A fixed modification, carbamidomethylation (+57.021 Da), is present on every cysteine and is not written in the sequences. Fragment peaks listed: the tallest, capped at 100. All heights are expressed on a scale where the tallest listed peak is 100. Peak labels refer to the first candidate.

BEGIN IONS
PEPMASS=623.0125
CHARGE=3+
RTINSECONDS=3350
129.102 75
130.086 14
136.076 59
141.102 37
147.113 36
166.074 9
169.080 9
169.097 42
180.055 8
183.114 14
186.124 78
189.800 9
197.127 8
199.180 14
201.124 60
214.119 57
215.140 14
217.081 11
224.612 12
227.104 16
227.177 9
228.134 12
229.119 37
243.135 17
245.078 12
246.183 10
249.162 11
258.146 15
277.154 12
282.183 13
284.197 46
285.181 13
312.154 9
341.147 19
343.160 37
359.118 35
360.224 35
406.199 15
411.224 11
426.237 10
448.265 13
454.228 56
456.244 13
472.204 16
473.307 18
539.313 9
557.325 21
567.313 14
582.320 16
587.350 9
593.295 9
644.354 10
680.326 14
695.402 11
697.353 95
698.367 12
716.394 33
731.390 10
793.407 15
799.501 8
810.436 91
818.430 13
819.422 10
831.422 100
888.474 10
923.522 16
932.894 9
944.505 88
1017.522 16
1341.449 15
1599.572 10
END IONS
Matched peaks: 129.102 [y_1-H2O], 130.086 [y_1-NH3], 147.113 [y_1], 199.180 [int LL-CO], 201.124 [a_2], 217.081 [int DE-CO], 227.104 [int PE], 227.177 [int LL], 228.134 [int NL], 229.119 [b_2], 245.078 [int DE], 246.183 [y_2], 341.147 [int PEN], 359.118 [int DEN], 360.224 [y_3], 454.228 [int PENL], 472.204 [int LDEN], 473.307 [y_4], 567.313 [b_10-H2O^2], 587.350 [y_5], 680.326 [b_6-NH3], 697.353 [b_6], 716.394 [y_6], 793.407 [b_7-NH3], 810.436 [b_7], 831.422 [y_7], 923.522 [b_8], 944.505 [y_8]
Putative peptide: DLKPENLLLDENLNVK (secure, 99%)
Calculated monoisotopic mass: 1866.0098 Da | Precursor error: +3.1 ppm | Cleavages seen: 11 of 15 | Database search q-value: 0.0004 | Protein match: non-specific serine/threonine protein kinase (SMACR_03134, A0A8S9A0L4) | Residues: 198-213 | Protein's organism: Sordaria macrospora | Order not shown by the fragments: D1-L2, K3-N6
Another precursor seems to contribute: NVELYVLDTSSSPALEK/3 at m/z 622.33, with 214.119 [b_2], 343.160 [b_3], 456.244 [b_4], 731.390 [y_7], 818.430 [y_8]

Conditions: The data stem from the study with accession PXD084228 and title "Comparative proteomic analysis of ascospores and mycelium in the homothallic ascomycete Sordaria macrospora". Organism of origin: Sordaria macrospora. Protease used: trypsin. Setup: Q Exactive HF, HCD.